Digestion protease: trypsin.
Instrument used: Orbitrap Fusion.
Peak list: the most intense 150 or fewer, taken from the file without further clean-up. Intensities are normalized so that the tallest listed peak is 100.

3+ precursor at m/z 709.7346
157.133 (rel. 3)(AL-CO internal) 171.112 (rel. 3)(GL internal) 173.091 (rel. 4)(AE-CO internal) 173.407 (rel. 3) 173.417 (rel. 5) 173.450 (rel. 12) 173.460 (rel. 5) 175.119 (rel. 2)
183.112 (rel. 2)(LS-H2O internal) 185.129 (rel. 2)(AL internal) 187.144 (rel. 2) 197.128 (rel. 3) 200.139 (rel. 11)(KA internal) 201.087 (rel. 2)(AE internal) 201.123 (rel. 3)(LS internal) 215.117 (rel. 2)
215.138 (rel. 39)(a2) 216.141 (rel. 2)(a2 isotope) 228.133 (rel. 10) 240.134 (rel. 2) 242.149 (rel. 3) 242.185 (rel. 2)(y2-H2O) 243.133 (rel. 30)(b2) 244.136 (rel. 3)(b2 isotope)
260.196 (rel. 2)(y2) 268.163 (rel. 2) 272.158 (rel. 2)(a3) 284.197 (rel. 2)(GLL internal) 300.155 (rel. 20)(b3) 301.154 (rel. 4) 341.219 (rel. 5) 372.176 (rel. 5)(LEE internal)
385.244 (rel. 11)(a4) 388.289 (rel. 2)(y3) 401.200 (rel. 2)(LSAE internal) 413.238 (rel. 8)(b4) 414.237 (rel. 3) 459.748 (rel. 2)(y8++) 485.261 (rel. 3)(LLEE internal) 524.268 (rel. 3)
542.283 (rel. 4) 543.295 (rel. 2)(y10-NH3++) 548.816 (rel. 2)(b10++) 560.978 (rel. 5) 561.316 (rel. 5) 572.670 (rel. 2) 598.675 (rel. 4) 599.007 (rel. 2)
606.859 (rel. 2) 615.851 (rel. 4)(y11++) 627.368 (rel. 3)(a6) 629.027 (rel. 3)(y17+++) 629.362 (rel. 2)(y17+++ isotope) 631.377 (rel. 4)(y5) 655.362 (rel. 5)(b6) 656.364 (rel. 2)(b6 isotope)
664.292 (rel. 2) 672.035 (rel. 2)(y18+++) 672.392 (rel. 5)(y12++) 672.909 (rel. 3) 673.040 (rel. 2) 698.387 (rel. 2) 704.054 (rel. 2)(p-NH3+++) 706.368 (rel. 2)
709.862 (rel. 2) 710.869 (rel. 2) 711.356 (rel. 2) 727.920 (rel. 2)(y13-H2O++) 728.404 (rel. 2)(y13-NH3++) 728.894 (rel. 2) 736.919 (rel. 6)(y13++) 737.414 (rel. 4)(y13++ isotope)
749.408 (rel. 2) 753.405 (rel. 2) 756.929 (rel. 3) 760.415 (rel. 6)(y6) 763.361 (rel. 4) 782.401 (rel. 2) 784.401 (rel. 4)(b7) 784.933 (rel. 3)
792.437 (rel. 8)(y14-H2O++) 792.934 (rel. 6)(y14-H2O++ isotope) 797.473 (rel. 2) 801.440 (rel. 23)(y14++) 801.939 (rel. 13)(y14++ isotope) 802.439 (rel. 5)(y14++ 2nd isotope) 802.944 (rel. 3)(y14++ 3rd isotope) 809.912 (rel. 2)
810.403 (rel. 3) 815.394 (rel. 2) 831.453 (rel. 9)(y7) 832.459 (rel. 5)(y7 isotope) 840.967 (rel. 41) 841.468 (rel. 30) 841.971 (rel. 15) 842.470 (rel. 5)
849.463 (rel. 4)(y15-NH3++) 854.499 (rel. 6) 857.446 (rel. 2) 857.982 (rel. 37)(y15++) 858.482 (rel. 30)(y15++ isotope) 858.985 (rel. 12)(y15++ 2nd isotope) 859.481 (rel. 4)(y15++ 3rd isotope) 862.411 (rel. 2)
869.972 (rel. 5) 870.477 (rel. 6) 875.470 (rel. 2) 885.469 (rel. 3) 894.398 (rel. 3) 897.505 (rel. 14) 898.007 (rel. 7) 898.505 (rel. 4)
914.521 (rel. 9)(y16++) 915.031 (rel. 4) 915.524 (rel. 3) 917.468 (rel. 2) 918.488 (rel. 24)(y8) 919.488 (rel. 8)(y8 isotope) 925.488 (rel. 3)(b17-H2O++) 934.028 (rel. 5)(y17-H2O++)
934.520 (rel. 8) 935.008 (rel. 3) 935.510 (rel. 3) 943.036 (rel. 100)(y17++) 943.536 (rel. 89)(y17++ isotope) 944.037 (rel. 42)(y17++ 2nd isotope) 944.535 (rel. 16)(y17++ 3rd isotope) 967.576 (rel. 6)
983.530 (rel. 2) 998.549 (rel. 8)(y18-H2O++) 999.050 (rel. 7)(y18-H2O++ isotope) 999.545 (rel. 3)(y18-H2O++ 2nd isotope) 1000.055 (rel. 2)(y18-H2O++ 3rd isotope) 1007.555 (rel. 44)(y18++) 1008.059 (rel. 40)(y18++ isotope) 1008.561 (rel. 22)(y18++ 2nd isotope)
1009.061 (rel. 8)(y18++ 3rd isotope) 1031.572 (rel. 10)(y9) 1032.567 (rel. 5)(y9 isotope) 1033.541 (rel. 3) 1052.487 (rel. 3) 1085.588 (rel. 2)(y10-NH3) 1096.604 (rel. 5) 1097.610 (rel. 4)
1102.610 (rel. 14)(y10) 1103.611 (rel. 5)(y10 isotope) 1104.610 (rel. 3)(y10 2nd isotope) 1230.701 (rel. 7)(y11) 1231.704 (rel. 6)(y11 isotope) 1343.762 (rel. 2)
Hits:
#1 IEGLLEEIKALSAENEKLK, high, 99%
Modified residues: none; Chemical formula: C94H163N23O32; Calculated mass: 2126.1835 Da; Intensity explained: 72%; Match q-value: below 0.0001; Measured neutral mass: 2126.182 Da; Order not fixed by the main ion series: N15-E16, L18-K19